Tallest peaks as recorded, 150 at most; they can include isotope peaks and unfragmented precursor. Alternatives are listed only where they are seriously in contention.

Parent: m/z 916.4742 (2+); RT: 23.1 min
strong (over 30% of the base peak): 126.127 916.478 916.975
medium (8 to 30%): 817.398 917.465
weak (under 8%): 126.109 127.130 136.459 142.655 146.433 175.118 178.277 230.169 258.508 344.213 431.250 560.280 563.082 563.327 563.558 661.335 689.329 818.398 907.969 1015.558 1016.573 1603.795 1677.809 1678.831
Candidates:
1) [+229.1629]-NSEEQPSGGTTVLQR (confidence 0.90)
Modifications: a TMT 6/10/11-plex tag on the N-terminus
Molecular formula: C72[13C]4H127N22[15N]O29
Precursor error: +3.5 ppm
Share of listed intensity explained: 83%
Cleavages seen: 6 of 14
Protein: Angiomotin (AMOT, Q4VCS5)
Residues: 3-17
Measured neutral mass: 1830.934 Da
What each peak is:
* 126.127 = tag reporter
* 127.130 = tag reporter
* 175.118 = y1
* 230.169 = whole tag
* 344.213 = b1
* 431.250 = b2
* 560.280 = b3
* 661.335 = a4
* 689.329 = b4
* 817.398 = b5
* 818.398 = b5+i
* 907.969 = prec-NH3(2+)
* 916.478 = prec(2+)
* 916.975 = prec(2+)+i
* 1015.558 = y10

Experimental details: The study covers Homo sapiens and Rattus norvegicus. The protease used was Arg-C. The mass spectrometer used was Orbitrap Fusion Lumos, with HCD as the fragmentation method.